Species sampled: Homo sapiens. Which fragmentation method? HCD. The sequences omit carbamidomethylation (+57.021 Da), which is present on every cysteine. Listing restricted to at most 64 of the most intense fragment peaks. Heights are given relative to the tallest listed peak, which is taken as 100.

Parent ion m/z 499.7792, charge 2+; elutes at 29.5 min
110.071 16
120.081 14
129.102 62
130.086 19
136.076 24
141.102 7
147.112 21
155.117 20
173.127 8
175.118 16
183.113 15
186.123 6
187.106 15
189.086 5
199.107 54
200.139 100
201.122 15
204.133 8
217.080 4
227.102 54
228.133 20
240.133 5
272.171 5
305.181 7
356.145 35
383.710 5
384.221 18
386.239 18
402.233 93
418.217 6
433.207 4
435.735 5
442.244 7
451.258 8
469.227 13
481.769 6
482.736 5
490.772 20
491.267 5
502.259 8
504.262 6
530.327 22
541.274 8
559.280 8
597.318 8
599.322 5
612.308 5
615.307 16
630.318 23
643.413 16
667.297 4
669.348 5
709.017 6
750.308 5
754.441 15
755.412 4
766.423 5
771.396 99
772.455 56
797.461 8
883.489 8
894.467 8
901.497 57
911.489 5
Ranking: {"PEELKPTGK": "99%"}
Monoisotopic mass: 997.5444 Da
Mass error: -0.6 ppm
Share of listed intensity explained: 53%
Bond coverage: 8 of 8
Measured neutral mass: 997.544 Da
Stretches of unproven order: none
Peak labels:
110.071 16 unknown
120.081 14 unknown
129.102 62 y1-18
130.086 19 y1-17
136.076 24 unknown
141.102 7 unknown
147.112 21 y1
155.117 20 unknown
173.127 8 unknown
175.118 16 unknown
183.113 15 unknown
186.123 6 y2-18
187.106 15 y2-17
189.086 5 unknown
199.107 54 a2
200.139 100 unknown
201.122 15 unknown
204.133 8 y2
217.080 4 unknown
227.102 54 b2
228.133 20 unknown
240.133 5 unknown
272.171 5 unknown
305.181 7 y3
356.145 35 b3
383.710 5 unknown
384.221 18 y4-18
386.239 18 unknown
402.233 93 y4
418.217 6 b8-17^2
433.207 4 unknown
435.735 5 unknown
442.244 7 y8-18^2
451.258 8 unknown
469.227 13 b4
481.769 6 unknown
482.736 5 unknown
490.772 20 precursor-18^2
491.267 5 precursor-17^2
502.259 8 unknown
504.262 6 unknown
530.327 22 y5
541.274 8 unknown
559.280 8 unknown
597.318 8 b5
599.322 5 unknown
612.308 5 unknown
615.307 16 unknown
630.318 23 unknown
643.413 16 y6
667.297 4 unknown
669.348 5 unknown
709.017 6 unknown
750.308 5 unknown
754.441 15 y7-18
755.412 4 unknown
766.423 5 unknown
771.396 99 unknown
772.455 56 y7
797.461 8 unknown
883.489 8 y8-18
894.467 8 unknown
901.497 57 y8
911.489 5 unknown